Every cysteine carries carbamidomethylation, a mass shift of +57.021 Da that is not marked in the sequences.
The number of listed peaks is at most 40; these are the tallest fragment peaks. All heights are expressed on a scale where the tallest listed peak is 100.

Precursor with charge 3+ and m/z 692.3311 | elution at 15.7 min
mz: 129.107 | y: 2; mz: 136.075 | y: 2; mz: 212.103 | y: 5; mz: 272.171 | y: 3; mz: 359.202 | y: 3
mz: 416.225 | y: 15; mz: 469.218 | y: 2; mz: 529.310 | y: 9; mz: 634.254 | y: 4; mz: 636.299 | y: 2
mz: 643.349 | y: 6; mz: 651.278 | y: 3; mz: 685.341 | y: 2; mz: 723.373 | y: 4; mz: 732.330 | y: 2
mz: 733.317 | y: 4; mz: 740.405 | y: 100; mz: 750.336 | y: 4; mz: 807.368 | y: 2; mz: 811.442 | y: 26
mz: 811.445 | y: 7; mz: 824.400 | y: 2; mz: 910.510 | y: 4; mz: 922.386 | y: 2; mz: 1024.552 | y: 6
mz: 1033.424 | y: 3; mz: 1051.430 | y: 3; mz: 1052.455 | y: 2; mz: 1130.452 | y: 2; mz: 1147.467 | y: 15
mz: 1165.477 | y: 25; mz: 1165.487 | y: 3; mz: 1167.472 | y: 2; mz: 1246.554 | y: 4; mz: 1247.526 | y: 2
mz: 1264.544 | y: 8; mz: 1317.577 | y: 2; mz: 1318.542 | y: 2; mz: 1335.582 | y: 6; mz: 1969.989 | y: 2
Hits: {"YGTSAGNVGDEGGVAPNIGSPR": 0.99}
Modified residues: none; Formula: C86H135N27O33; Calculated mass: 2073.9716 Da; Intensity explained: 88%; Backbone bonds with an ion: 13 of 21; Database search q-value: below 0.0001; Neutral mass: 2073.971 Da; Residues the ladder does not order: Y1-N7, P21-R22
Peak identities: 136.075 immonium Y | 212.103 int(PN) | 272.171 y_2 | 359.202 y_3 | 416.225 y_4 | 529.310 y_5 | 643.349 y_6 | 651.278 b_7 | 723.373 y_7-NH3 | 732.330 b_8-H2O | 733.317 b_8-NH3 | 740.405 y_7 | 750.336 b_8 | 807.368 b_9 | 811.442 y_8 | 910.510 y_9 | 922.386 b_10 | 1024.552 y_11 | 1033.424 b_11-H2O | 1051.430 b_11 | 1147.467 b_13-H2O | 1165.477 b_13 | 1247.526 b_14-NH3 | 1264.544 b_14 | 1317.577 b_15-H2O | 1318.542 b_15-NH3 | 1335.582 b_15

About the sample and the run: Conditions of this sample: organism: Schwanniomyces etchellsii; strain: CECT 11406; material: yeast cells. The digestion used trypsin. These spectra were measured on TripleTOF 6600+.